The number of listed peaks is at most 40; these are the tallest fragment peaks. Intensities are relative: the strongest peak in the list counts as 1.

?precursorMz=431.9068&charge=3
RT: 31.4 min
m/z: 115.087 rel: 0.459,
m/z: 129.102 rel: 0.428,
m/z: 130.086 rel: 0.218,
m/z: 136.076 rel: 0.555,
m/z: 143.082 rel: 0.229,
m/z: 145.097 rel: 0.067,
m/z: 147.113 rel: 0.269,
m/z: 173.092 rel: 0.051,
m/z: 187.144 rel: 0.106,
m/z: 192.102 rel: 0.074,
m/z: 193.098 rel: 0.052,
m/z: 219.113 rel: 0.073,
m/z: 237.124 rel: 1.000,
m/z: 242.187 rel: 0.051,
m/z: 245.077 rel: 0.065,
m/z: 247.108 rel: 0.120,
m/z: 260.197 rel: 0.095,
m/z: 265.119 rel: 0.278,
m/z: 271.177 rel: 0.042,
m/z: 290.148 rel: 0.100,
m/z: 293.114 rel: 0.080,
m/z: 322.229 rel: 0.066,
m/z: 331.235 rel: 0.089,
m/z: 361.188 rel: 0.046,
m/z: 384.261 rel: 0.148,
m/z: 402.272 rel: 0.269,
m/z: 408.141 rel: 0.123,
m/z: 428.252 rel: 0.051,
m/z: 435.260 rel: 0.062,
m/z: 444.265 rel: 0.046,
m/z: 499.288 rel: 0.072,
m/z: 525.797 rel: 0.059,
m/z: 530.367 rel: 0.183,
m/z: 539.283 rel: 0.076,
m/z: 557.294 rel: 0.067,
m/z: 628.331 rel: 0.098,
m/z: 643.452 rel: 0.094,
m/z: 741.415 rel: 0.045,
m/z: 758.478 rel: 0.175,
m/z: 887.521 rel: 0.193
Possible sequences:
* AATYEDIKAAIK: 99%
Molecular formula: C58H96N14O19
Calculated mass: 1292.6976 Da
Matched intensity: 87%
Cleavages seen: 10 of 11
Species: Beta vulgaris
Measured neutral mass: 1292.699 Da
Order not shown by the fragments: none
Fragment annotation: y1 (147.113) | y2 (260.197) | y3 (331.235) | y4 (402.272) | y5 (530.367) | y6 (643.452) | y6++ (322.229) | y7 (758.478) | y8 (887.521) | y8++ (444.265) | y9++ (525.797) | b2 (143.082) | y1-H2O (129.102) | y1-NH3 (130.086) | y2-H2O (242.187) | y4-H2O (384.261) | y8-H2O++ (435.260) | a2 (115.087) | internal AT-CO (145.097) | internal AT (173.092) | internal TY-CO (237.124) | internal ED (245.077) | internal TY-H2O (247.108) | internal TY (265.119) | internal KAA (271.177) | internal YE (293.114) | internal YED (408.141) | internal DIKA (428.252) | imm Y (136.076)

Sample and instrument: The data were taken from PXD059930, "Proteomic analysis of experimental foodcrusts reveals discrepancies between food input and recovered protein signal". Peptides were generated by digestion with trypsin. Mass spectrometer Orbitrap Fusion, fragmentation HCD.